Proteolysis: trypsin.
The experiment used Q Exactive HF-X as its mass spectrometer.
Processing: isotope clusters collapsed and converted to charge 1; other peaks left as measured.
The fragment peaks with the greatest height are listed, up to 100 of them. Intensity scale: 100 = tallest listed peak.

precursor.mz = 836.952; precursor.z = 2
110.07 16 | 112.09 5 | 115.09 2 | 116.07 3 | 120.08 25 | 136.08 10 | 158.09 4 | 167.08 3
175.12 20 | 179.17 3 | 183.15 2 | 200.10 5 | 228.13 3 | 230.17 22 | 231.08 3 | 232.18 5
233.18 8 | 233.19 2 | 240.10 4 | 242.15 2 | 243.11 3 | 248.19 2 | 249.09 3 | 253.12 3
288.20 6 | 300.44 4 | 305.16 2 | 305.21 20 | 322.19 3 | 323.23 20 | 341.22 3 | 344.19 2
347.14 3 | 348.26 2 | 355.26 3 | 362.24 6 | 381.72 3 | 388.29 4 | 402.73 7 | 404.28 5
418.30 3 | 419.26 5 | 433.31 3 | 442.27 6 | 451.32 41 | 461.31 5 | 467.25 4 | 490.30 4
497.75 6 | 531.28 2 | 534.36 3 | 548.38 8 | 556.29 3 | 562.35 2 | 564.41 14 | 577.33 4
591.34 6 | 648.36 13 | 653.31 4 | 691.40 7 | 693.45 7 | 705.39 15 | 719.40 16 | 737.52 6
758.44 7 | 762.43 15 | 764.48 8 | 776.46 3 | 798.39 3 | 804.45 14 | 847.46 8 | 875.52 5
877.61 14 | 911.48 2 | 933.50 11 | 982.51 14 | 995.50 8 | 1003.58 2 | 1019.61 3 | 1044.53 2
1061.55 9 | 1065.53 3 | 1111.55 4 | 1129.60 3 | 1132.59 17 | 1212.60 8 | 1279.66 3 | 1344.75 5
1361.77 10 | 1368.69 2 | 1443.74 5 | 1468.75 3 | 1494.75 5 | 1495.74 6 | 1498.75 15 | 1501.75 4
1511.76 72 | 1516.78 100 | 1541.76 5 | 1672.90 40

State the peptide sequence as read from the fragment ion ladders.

Neutral precursor mass: 1671.889 Da, from m/z 836.952 at charge 2+.

y series, C-terminal residue first, counted from water plus a proton (19.018):
y1 175.12: +156.10 = R
y2 322.19: +147.07 = F
y4 556.29: +234.10 = a gap that fits A + Y, or F + S, or H + P (order open)
y6 798.39: +242.10 = a gap that fits N + Q (order open)
y7 911.48: +113.09 = L/I
y8 982.51: +71.03 = A
y9 1111.55: +129.04 = E
y10 1212.60: +101.05 = T
Remaining mass between the last y ion and MH+: 460.30 = a gap that fits R, or G + V, after taking off the terminal +304.21 (order open)

b series, N-terminal residue first, counted from a proton (1.007):
b1 362.24: +361.23 = G with the terminal +304.21
b2 461.31: +99.07 = V
b3 562.35: +101.04 = T
b4 691.40: +129.05 = E
b5 762.43: +71.03 = A
b6 875.52: +113.09 = L/I
b7 1003.58: +128.06 = Q

Between the cleavages of b 1003.58 and y 556.29, by the precursor mass: 114.03 = N

Sequence with mass gaps: [TMTpro]-GVTEALQN<gap 234.10>FR. Mass does not tell L from I, so L stands for either.

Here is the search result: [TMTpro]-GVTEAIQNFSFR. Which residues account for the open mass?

Gap 234.10 -> FS (234.100)
The whole peptide comes to 1671.891 Da, against 1671.889 measured.

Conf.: almost certain
Annotated peaks: 112.09 -> imm. R-NH3; 120.08 -> imm. F; 158.09 -> y1-NH3; 175.12 -> y1; 305.16 -> y2-NH3; 305.21 -> tag ion; 322.19 -> y2; 362.24 -> b1; 433.31 -> a2; 461.31 -> b2; 534.36 -> a3; 556.29 -> y4; 562.35 -> b3; 653.31 -> y5-NH3; 691.40 -> b4; 762.43 -> b5; 798.39 -> y6; 875.52 -> b6; 911.48 -> y7; 982.51 -> y8; 1003.58 -> b7; 1111.55 -> y9; 1212.60 -> y10; 1672.90 -> parent